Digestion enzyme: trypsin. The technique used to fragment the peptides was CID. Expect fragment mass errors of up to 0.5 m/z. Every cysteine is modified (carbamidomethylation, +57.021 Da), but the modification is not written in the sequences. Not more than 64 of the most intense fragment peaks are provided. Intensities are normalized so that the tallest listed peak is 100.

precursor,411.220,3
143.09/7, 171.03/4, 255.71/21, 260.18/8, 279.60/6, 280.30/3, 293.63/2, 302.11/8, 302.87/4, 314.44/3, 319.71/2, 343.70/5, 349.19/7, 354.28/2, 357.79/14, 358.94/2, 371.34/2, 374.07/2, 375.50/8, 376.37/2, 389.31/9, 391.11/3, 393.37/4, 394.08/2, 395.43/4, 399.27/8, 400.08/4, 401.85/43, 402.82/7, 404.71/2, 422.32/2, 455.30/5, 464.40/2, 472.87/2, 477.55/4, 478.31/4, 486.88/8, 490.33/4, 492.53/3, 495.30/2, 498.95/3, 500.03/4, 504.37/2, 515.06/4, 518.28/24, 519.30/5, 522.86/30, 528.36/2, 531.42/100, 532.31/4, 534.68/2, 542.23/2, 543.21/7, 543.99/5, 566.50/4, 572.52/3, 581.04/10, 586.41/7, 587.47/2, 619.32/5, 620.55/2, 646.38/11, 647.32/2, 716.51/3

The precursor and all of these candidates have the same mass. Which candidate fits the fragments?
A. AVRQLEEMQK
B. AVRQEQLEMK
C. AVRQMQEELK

Option C: AVRQMQEELK. Compare the matched b and y ions: 7 for A, 8 for B and 14 for C.

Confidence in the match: secure
Peak annotations: 531.42 [y8++]; 518.28 [y4]; 357.79 [b6++]; 646.38 [y5]; 581.04 [y9++]; 389.31 [y3]; 260.18 [y2]; 586.41 [b5]; 519.30 [y4 13C]; 455.30 [b4]; 647.32 [y5 13C]; 587.47 [b5 13C]